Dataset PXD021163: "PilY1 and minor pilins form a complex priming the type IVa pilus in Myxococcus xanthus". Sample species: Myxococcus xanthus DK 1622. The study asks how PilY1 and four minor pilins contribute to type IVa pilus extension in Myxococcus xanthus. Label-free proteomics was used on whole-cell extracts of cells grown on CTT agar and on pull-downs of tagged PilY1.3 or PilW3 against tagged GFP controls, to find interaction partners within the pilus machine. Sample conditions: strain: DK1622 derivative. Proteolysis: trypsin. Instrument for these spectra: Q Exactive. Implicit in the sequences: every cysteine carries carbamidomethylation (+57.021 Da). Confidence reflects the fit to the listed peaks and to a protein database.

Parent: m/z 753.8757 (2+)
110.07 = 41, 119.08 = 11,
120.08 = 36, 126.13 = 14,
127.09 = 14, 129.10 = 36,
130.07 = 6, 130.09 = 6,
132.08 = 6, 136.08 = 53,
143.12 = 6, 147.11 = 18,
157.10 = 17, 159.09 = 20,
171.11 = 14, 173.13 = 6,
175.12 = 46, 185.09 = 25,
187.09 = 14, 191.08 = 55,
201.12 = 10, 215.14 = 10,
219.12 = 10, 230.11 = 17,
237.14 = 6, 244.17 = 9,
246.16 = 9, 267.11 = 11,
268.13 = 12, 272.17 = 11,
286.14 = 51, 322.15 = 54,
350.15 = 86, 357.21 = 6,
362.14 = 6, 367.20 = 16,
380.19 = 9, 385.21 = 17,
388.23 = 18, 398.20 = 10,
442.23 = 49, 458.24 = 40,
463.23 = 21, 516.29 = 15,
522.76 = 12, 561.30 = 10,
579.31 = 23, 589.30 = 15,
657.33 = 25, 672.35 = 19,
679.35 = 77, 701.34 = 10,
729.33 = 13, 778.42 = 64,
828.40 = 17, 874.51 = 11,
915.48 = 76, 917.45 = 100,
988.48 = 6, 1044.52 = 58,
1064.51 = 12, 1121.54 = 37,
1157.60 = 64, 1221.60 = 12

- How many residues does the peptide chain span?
  The peptide is 12 residues long.

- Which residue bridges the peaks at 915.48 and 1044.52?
  Peak-to-peak difference 129.04; matches glutamate (E), residue mass 129.04.

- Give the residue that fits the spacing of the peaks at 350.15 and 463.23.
  gap=113.08; residue=leucine or isoleucine (L/I); residue mass=113.08

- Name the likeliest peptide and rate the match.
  {"YWLEHVYQGGVR": 0.99}

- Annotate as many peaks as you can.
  {"110.07": "Imm-H", "129.10": "internal GV-CO", "136.08": "Imm-Y", "157.10": "internal GV", "159.09": "Imm-W", "175.12": "y1", "237.14": "internal HV", "267.11": "internal EH", "322.15": "a2", "350.15": "b2", "380.19": "internal LEH", "388.23": "y4", "458.24": "y8^2", "463.23": "b3", "516.29": "y5", "522.76": "y9^2", "579.31": "y10^2", "672.35": "y11^2", "679.35": "y6", "701.34": "a5", "729.33": "b5", "778.42": "y7", "828.40": "b6", "915.48": "y8", "1044.52": "y9", "1157.60": "y10"}

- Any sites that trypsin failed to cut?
  None were missed.

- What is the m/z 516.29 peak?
  The peak at m/z 516.29 belongs to y5, i.e. the last 5 residues (QGGVR), charge 1+.

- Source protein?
  Oligopeptide transporter, OPT family (MXAN_2405, Q1D9P8), residues 36 to 47.